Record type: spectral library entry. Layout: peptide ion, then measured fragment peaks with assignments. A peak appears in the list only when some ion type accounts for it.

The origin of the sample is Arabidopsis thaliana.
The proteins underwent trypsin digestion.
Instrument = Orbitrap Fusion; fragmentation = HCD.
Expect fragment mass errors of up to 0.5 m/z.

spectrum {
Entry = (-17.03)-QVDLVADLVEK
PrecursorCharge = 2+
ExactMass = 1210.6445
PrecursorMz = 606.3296
211.11/8 <b2>
258.17/9 <y2-H2O>
276.19/17 <y2>
302.16/5 <y5^2>
326.17/22 <b3>
375.20/10 <y3>
411.19/30 <a4>
439.25/32 <b4>
440.23/7 <b4 13C>
488.30/19 <y4>
538.20/10 <b5>
603.37/13 <y5>
604.28/5 <y5 13C>
674.40/100 <y6>
675.47/30 <y6 13C>
724.40/16 <b7>
725.35/4 <b7 13C>
773.39/56 <y7>
774.32/29 <y7 13C>
886.49/7 <y8>
}
Confidence: 99%

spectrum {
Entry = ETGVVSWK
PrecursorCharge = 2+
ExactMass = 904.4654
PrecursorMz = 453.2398
203.10/10 <a2>
213.09/20 <b2-H2O>
231.07/10 <b2>
260.21/9 <a3 or y4^2>
270.19/6 <b3-H2O>
288.17/9 <b3>
315.12/5 <y2-H2O>
316.18/11 <y2-NH3>
333.24/45 <y2>
369.22/19 <b4-H2O>
403.37/7 <y3-NH3>
420.31/100 <y3>
421.32/18 <y3 13C>
501.25/14 <y4-H2O>
519.32/79 <y4>
520.37/36 <y4 13C>
618.28/10 <y5>
675.40/58 <y6>
676.37/23 <y6 13C>
}
Confidence: 99%